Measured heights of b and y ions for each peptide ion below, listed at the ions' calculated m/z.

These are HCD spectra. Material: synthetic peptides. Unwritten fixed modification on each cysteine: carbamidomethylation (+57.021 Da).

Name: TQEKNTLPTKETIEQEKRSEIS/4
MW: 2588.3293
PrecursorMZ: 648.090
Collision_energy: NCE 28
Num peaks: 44
106.050 6 y1
219.134 2 y2
230.114 19 b2
351.674 15 b6^2+
359.156 5 b3
360.206 5 y6^2+
408.217 11 b7^2+
424.727 1 y7^2+
456.743 1 b8^2+
487.251 2 b4
488.757 7 y8^2+
507.267 1 b9^2+
526.277 5 y13^3+
553.278 2 y9^2+
559.960 1 y14^3+
591.310 6 y5
592.311 75 y15^3+
601.294 3 b5
609.820 2 y10^2+
630.006 2 y16^3+
635.836 2 b11^2+
660.344 7 y11^2+
663.688 1 y17^3+
686.359 2 b12^2+
701.702 6 y18^3+
702.342 33 b6
719.405 4 y6
724.865 16 y12^2+
742.901 2 b13^2+
744.401 13 y19^3+
787.415 32 y20^3+
788.912 11 y13^2+
791.075 8 b20^3+
807.423 4 b14^2+
815.426 17 b7
828.770 9 b21^3+
839.436 12 y14^2+
848.447 4 y7
871.452 2 b15^2+
887.963 100 y15^2+
944.505 2 y16^2+
976.506 1 y8
1052.050 2 y18^2+
1105.548 2 y9

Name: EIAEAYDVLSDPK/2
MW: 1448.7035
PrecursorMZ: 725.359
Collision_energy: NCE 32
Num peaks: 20
147.113 5 y1
243.134 39 b2
244.166 100 y2
314.171 15 b3
359.193 9 y3
443.214 6 b4
446.225 20 y4
468.737 1 y8^2+
514.251 3 b5
559.309 21 y5
658.377 17 y6
677.314 1 b6
773.404 25 y7
792.341 1 b7
891.409 1 b8
936.467 32 y8
1007.504 33 y9
1136.547 14 y10
1207.584 29 y11
1320.668 1 y12

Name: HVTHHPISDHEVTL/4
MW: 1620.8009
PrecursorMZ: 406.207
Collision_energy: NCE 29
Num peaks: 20
132.102 41 y1
233.150 6 y2
237.135 21 b2
306.654 33 b5^2+
338.182 5 b3
355.180 2 b6^2+
387.856 56 b10^3+
411.722 2 b7^2+
430.871 100 b11^3+
457.235 8 y8^2+
461.261 3 y4
463.893 20 b12^3+
475.241 30 b4
497.576 7 b13^3+
512.752 40 b9^2+
581.281 44 b10^2+
612.300 19 b5
645.802 26 b11^2+
822.437 2 b7
1024.496 7 b9

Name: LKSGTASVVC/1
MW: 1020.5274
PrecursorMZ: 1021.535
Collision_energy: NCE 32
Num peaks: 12
179.048 37 y1
242.186 41 b2
278.117 61 y2
329.218 29 b3
377.185 12 y3
487.287 23 b5
558.325 54 b6
645.357 58 b7
744.425 100 b8
780.356 9 y8
843.493 79 b9
908.451 22 y9

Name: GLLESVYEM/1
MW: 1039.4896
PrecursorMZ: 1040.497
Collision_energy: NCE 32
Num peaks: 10
150.058 5 y1
171.113 31 b2
279.101 20 y2
284.197 100 b3
413.239 52 b4
442.164 32 y3
500.271 40 b5
541.233 6 y4
599.340 25 b6
762.403 12 b7

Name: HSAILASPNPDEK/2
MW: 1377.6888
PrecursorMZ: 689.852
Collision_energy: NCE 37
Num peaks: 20
147.113 21 y1
225.098 91 b2
276.155 37 y2
296.135 45 b3
391.182 7 y3
409.219 38 b4
488.235 100 y4
522.303 16 b5
593.341 16 b6
602.278 10 y5
680.373 16 b7
699.331 63 y6
786.363 26 y7
857.400 20 y8
891.468 7 b9
970.484 21 y9
1083.568 8 y10
1103.548 3 b11
1154.605 11 y11
1241.637 12 y12